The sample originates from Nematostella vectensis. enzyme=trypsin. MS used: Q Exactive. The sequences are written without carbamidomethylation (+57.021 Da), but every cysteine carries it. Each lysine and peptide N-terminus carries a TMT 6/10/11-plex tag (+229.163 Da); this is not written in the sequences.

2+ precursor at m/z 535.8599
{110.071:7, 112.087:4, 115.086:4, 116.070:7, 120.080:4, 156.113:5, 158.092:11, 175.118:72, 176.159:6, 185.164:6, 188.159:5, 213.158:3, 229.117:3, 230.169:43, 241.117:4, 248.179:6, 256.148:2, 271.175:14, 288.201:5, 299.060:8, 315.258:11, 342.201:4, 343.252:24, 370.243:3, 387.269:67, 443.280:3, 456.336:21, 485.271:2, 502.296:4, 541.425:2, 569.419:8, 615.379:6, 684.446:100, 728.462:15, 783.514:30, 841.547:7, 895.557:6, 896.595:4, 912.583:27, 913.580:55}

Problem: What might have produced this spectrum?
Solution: LLIDVIR
How sure: good, 90%

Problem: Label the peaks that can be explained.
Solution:
- 684.45: b4
- 175.12: y1
- 387.27: y3
- 230.17: whole tag
- 783.51: b5
- 343.25: b1
- 456.34: b2
- 728.46: y6
- 271.18: y2-17
- 158.09: y1-17
- 315.26: a1
- 569.42: b3
- 615.38: y5
- 185.16: int. VI-28
- 288.20: y2
- 342.20: int. LID
- 502.30: y4
- 896.60: b6
- 112.09: Imm-R-17
- 229.12: int. ID
- 370.24: y3-17
- 213.16: int. VI
- 541.43: a3
- 485.27: y4-17

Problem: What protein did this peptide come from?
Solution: Structural maintenance of chromosomes protein (NEMVEDRAFT_v1g237840, A7RFF3), residues 576 to 582 (shared; other genes: 2).